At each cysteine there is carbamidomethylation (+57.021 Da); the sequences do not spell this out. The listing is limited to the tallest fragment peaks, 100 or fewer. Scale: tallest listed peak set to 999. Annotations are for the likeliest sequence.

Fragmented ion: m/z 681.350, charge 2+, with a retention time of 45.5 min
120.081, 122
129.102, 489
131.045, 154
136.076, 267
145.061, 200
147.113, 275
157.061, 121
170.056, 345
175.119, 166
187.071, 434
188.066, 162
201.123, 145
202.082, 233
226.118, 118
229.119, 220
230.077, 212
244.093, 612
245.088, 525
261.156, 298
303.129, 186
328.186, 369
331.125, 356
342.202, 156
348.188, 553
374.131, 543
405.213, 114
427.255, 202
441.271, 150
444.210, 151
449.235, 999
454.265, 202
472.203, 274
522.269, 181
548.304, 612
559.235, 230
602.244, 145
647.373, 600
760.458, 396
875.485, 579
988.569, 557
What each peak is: {"y1 +K": 147.113, "y2 +N": 261.156, "y3 +S": 348.188, "y4 +T": 449.235, "y5 +V": 548.304, "y6 +V": 647.373, "y7 +I": 760.458, "y8 +D": 875.485, "y9 +L": 988.569, "b1 +[+43.0058]-S": 131.045, "b2 +G": 188.066, "b3 +G": 245.088, "b4 +E": 374.131, "b6 +LD": 602.244, "y1-H2O": 129.102, "b2-H2O": 170.056, "int(GE)": 187.071, "int(VT)": 201.123, "int(SN)": 202.082, "int(LD)": 229.119, "int(GGE)": 244.093, "int(TSN)": 303.129, "int(DIV)": 328.186, "int(LDI)": 342.202, "int(DIVV)": 427.255, "int(LDIV)": 441.271}
Matches:
1. [+43.0058]-SGGELDIVVTSNK [0.99]
Mods: carbamylation on the N-terminus | Chemical formula: C56H96N16O23 | Theoretical neutral mass: 1360.6834 Da | Explained intensity: 79% | Bond coverage: 12 of 12 | Protein match: Protein PRRC1 (PRRC1, Q96M27) | Protein positions: 254-266 | Species: Homo sapiens | Residues whose order the peaks leave open: none

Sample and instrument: Origin (species): Homo sapiens. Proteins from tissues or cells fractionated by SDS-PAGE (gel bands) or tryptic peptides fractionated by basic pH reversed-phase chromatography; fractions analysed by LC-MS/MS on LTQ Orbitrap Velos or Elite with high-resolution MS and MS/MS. Digestion: trypsin. Fragmentation = HCD.